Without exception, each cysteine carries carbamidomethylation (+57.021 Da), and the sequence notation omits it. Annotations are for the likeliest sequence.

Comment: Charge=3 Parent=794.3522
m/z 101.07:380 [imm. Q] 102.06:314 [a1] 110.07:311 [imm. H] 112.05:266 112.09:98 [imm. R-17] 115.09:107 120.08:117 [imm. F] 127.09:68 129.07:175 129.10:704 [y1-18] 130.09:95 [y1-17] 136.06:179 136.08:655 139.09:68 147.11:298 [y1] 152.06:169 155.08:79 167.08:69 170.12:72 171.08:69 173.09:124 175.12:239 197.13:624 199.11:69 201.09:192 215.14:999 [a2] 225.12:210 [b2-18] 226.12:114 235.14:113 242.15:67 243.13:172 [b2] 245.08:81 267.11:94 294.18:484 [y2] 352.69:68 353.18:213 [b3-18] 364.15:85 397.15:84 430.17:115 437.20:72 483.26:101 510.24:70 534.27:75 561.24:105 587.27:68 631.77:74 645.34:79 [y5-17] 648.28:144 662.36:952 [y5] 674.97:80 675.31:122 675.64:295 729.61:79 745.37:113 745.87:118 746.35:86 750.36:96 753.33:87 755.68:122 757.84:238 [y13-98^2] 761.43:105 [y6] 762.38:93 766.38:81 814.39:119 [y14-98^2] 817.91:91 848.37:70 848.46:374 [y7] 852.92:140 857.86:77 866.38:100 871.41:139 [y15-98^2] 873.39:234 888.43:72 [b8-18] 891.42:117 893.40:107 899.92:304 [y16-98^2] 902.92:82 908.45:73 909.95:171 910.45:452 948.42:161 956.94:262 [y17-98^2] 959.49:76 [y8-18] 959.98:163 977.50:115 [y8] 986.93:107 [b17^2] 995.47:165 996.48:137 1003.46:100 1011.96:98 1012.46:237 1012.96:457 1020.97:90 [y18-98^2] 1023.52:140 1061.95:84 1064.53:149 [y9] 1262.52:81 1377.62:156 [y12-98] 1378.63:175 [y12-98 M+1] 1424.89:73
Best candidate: EIQNGNLHES(+79.97)DSESVPRDFK
Match probability: 95%
Not ruled out: -
Mods: phosphorylation on S10 | Elemental formula: C96H150N29O40P | Calculated monoisotopic mass: 2380.0332 Da | Precursor mass error: +0.6 ppm | Share of listed intensity explained: 45% | Bond coverage: 9 of 19 | Protein: Kinectin (KTN1, Q86UP2) | Protein positions: 66-85 | Organism: Homo sapiens | Precursor neutral mass: 2380.035 Da | Order taken from the database: E1-I2, Q3-D11, P16-R17

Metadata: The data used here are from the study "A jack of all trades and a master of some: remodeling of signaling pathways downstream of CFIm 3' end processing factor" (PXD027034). Species of origin: Homo sapiens. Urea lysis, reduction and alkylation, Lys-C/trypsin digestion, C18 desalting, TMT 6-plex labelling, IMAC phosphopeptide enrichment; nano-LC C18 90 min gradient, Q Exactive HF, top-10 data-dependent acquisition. Conditions of this sample: material: cultured cells (cell line). The data come from Q Exactive HF.